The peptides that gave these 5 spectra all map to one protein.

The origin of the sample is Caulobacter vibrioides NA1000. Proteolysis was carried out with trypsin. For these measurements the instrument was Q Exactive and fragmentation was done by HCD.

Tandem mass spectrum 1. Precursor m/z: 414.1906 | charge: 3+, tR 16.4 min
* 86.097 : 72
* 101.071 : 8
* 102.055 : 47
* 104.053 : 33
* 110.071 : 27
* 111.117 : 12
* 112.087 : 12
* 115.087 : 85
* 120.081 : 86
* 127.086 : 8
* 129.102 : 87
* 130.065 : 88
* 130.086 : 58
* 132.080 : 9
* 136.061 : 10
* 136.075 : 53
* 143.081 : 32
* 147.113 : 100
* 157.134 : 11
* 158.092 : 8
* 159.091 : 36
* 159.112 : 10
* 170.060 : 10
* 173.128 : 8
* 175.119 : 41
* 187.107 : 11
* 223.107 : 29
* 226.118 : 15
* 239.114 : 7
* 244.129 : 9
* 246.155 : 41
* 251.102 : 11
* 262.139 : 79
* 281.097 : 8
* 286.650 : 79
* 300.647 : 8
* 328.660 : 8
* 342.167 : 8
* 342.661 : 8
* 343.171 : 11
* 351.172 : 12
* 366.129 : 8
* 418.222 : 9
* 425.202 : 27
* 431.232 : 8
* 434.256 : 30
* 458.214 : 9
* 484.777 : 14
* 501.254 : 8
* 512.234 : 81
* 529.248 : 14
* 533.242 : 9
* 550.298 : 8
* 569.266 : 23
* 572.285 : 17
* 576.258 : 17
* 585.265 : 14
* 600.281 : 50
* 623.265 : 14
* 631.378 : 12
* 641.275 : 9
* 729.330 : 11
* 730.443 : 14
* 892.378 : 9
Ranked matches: {"AARDWESYDK": 0.99}
Assignments: y1+ (147.11); y2+ (262.14); y3+ (425.20); y4+ (512.23); y5+ (641.28); y9++ (585.27); b2+ (143.08); b5++ (300.65); b6+ (729.33); y1-H2O+ (129.10); y1-NH3+ (130.09); y2-H2O+ (244.13); y5-H2O+ (623.27); y9-H2O++ (576.26); a2+ (115.09); int ARD (343.17); int SYD (366.13); int RDW (458.21); int ARDW (529.25); imm. E (102.06); imm. R-NH3 (112.09); imm. Y (136.08); imm. W (159.09)

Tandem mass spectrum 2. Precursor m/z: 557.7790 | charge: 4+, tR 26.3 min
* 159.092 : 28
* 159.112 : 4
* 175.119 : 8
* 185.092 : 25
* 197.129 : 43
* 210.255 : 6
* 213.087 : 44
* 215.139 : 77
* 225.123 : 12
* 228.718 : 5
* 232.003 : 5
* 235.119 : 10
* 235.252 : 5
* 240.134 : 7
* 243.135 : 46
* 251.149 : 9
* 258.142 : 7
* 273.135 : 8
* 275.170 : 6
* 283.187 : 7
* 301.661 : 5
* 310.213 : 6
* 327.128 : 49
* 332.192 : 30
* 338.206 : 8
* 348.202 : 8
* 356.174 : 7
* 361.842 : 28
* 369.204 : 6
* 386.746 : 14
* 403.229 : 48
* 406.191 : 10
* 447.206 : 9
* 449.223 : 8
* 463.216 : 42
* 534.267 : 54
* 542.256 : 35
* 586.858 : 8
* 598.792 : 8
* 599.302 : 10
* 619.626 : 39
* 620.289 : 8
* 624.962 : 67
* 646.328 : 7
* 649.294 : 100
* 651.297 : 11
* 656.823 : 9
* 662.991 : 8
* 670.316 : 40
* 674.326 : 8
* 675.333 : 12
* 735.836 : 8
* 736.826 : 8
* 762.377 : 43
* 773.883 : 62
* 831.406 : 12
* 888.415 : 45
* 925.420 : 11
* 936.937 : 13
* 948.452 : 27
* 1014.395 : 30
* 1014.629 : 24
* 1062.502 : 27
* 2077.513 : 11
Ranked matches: {"ELIPDNPHLHNWLDMAGQK": 0.99}
Assignments: y2+ (275.17); y3+ (332.19); y4+ (403.23); y5+ (534.27); y6+ (649.29); y7+ (762.38); y8+ (948.45); y9+ (1062.50); y11++ (656.82); y13++ (773.88); y15++ (888.42); y16++ (936.94); y16+++ (624.96); b2+ (243.14); y2-NH3+ (258.14); b2-H2O+ (225.12); b3-H2O+ (338.21); a2+ (215.14); int PD-CO (185.09); int PD (213.09); int PH (235.12); int HL (251.15); int PDN (327.13); int PHL (348.20); int PHLHN (599.30); int PDNPHL (674.33); imm. W (159.09)

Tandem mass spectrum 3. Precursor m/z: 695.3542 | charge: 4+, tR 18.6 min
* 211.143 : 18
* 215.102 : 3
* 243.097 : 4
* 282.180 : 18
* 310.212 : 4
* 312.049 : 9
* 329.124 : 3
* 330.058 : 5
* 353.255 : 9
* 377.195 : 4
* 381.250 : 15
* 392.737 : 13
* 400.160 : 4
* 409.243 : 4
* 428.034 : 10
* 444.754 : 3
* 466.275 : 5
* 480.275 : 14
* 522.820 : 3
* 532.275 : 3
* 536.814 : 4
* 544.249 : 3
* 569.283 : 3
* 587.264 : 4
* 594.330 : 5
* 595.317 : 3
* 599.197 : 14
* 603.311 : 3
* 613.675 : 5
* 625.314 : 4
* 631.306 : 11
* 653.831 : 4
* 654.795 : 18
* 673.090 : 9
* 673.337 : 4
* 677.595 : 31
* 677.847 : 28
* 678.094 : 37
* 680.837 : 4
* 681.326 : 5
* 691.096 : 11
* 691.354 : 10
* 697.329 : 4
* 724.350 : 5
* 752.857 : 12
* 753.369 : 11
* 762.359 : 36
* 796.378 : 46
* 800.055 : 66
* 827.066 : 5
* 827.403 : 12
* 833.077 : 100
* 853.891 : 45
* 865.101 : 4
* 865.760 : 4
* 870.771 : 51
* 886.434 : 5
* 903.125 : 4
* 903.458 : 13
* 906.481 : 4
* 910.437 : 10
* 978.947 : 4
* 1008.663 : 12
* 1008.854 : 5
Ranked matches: {"APIVIGRDHLDSGSVASPNRETEAMR": 0.99}
Assignments: y3+ (377.20); y11++ (631.31); y12++ (680.84); y13++ (724.35); y14++ (752.86); y15++ (796.38); y16++ (853.89); y17++ (910.44); y21+++ (762.36); y22+++ (800.06); y23+++ (833.08); y24+++ (870.77); y25+++ (903.13); y25++++ (677.60); b3+ (282.18); b4+ (381.25); b9++ (480.28); b10++ (536.81); b11++ (594.33); y10-NH3++ (587.26); a4+ (353.26); prec-NH3++++ (691.10); int PI (211.14); int PIV (310.21); y25++++ M+1 (677.85); y25++++ M+2 (678.09)

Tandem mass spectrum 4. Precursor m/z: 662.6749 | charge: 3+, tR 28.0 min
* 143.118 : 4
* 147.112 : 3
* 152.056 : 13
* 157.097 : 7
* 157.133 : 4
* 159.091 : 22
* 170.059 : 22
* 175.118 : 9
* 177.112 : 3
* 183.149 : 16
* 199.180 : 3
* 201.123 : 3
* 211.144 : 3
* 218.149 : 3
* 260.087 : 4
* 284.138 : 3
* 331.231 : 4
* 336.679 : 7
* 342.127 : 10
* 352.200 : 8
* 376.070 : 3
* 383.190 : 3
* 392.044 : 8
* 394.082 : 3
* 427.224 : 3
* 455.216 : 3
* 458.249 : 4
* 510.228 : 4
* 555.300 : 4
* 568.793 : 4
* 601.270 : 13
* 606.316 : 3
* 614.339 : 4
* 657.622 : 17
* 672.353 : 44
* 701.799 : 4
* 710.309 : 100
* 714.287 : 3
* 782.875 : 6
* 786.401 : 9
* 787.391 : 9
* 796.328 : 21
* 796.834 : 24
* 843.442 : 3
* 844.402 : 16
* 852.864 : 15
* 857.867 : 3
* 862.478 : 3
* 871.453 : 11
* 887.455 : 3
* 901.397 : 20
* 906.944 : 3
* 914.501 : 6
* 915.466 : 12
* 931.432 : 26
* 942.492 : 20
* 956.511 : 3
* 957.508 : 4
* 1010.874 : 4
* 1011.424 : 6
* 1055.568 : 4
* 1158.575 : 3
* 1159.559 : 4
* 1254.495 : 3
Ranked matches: {"GVGPFRWAALSGDPEDIAK": 0.99}
Assignments: y1+ (147.11); y2+ (218.15); y3+ (331.23); y6+ (672.35); y6++ (336.68); y8+ (844.40); y9+ (931.43); y17++ (915.47); b2+ (157.10); b6+ (614.34); b8+ (871.45); b9+ (942.49); b10+ (1055.57); y2-NH3+ (201.12); y17-NH3++ (906.94); b8-H2O++ (427.22); a9+ (914.50); int SGD (260.09); int DPE (342.13); int GPFR (458.25); imm. W (159.09)

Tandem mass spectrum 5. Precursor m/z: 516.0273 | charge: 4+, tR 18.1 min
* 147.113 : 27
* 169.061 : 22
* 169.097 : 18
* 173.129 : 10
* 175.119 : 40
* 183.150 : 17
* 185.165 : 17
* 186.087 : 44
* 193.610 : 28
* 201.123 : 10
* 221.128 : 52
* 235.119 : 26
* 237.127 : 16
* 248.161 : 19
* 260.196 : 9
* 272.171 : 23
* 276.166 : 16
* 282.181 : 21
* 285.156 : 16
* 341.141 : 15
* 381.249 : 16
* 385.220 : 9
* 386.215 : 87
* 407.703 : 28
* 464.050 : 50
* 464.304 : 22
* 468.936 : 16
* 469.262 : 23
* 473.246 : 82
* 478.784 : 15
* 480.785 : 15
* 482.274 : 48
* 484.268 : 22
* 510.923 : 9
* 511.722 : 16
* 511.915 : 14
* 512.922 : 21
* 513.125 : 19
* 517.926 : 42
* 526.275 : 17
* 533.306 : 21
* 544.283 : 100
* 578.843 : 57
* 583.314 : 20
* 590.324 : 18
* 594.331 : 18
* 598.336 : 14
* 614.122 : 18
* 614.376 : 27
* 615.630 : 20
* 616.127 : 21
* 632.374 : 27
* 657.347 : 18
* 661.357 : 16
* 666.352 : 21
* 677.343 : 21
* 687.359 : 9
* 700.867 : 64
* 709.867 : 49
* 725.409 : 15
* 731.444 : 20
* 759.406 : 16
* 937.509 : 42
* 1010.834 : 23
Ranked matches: {"APIVIGRDHLDSGSVASPNR": 0.99}
Assignments: y1+ (175.12); y3+ (386.22); y3++ (193.61); y4+ (473.25); y4++ (237.13); y5+ (544.28); b2+ (169.10); b3+ (282.18); b4+ (381.25); b11++ (594.33); b13++ (666.35); b14++ (709.87); b15++ (759.41); y5-H2O+ (526.28); b13-H2O++ (657.35); b14-H2O++ (700.87)

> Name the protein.
Urocanate hydratase (hutU, B8H2R9).

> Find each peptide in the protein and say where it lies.
AARDWESYDK (56-65), GVGPFRWAALSGDPEDIAK (355-373), ELIPDNPHLHNWLDMAGQK (380-398), APIVIGRDHLDSGSVASPNR (434-453), APIVIGRDHLDSGSVASPNRETEAMR (434-459).

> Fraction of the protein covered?
13%, that is 74 of 554 residues.